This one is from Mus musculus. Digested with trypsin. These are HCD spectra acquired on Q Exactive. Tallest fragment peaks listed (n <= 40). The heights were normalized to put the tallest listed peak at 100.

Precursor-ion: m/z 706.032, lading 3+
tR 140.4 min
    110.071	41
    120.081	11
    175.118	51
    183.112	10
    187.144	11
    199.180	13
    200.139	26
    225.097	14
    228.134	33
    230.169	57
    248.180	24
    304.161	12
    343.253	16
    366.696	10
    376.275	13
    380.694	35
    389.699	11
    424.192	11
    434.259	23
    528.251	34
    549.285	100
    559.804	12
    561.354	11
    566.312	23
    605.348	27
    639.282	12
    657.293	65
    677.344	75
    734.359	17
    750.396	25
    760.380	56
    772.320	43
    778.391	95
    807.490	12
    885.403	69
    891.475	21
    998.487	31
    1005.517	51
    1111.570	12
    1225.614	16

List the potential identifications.
[+229.1629]-GFDQTINLILDESHER
Probability: 99%
Alternative assignments: none in contention

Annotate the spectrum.
y1+ 175.12; y2+ 304.16; y4+ 528.25; y5+ 657.29; y6+ 772.32; y7+ 885.40; y8+ 998.49; y9+ 1111.57; y10+ 1225.61; b2+ 434.26; b3+ 549.29; b4+ 677.34; b5+ 778.39; b6+ 891.48; b7+ 1005.52; y3-NH3+ 424.19; y5-H2O+ 639.28; b5-H2O+ 760.38; a5+ 750.40; internal IN-CO 200.14; internal SH 225.10; internal IN 228.13; imm H 110.07; imm F 120.08; cleaved tag 230.17

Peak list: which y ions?
y1, y2, y4, y5, y6, y7, y8, y9 and y10.

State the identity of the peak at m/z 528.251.
m/z 528.251 is identified as y4+, representing the last 4 residues (SHER), charge 1+.